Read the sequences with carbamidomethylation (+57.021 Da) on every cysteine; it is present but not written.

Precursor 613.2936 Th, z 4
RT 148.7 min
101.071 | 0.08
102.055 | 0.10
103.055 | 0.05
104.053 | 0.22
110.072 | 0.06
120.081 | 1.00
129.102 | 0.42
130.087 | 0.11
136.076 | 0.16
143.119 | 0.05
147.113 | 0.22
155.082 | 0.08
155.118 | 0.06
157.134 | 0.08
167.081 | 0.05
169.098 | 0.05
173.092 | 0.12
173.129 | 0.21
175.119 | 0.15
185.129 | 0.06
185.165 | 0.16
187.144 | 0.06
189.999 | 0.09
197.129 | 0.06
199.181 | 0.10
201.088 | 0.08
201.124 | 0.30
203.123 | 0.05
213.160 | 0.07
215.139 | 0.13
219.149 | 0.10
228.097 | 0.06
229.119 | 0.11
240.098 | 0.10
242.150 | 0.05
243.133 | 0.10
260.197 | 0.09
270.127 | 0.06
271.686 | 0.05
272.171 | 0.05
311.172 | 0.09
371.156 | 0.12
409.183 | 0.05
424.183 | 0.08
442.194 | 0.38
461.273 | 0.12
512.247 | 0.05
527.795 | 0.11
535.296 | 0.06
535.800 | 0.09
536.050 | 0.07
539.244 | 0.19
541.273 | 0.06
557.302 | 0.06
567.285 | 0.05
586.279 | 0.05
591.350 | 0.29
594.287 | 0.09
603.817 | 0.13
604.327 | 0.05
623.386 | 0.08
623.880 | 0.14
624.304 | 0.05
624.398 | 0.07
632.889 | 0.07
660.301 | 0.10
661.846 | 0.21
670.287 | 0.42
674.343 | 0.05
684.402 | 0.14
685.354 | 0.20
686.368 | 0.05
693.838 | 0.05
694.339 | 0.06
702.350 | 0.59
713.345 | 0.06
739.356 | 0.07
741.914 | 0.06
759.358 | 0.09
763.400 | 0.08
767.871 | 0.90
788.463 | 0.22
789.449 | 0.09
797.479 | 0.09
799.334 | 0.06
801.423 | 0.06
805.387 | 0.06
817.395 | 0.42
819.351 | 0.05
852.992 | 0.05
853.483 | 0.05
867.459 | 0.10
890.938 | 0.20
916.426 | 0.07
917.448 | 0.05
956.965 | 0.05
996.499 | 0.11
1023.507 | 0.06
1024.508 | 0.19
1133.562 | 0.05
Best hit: PSADAPMFVMGVNHEKYDNSLK
Match probability: 0.99
Modifications: none | Elemental formula: C107H164N28O34S2 | Monoisotopic mass: 2449.1406 Da | Precursor error: +1.9 ppm | Matched intensity: 55% | Protein: Glyceraldehyde-3-phosphate dehydrogenase (GAPDH, P04406) | Measured neutral mass: 2449.145 Da
Labelled peaks: 147.11 y1 | 260.20 y2 | 461.27 y4 | 739.36 y6 | 867.46 y7 | 996.50 y8 | 1133.56 y9 | 567.29 y9++ | 624.30 y10++ | 702.35 y12++ | 767.87 y13++ | 512.25 y13+++ | 817.40 y14++ | 890.94 y15++ | 371.16 b4 | 442.19 b5 | 539.24 b6 | 670.29 b7 | 916.43 b9 | 129.10 y1-H2O | 130.09 y1-NH3 | 693.84 y12-NH3++ | 759.36 y13-NH3++ | 167.08 b2-H2O | 424.18 b5-H2O | 169.10 internal AP | 173.13 internal SL-CO | 201.12 internal SL | 102.06 Imm-E | 104.05 Imm-M | 110.07 Imm-H | 120.08 Imm-F | 136.08 Imm-Y | 694.34 y12-NH3++ iso1

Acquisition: Species sampled: Homo sapiens. Sample details: strain: HCC1937; material: cells; extract: HLA class I bound peptides (immunoprecipitation); method: Q Exactive. The fragments were produced by HCD.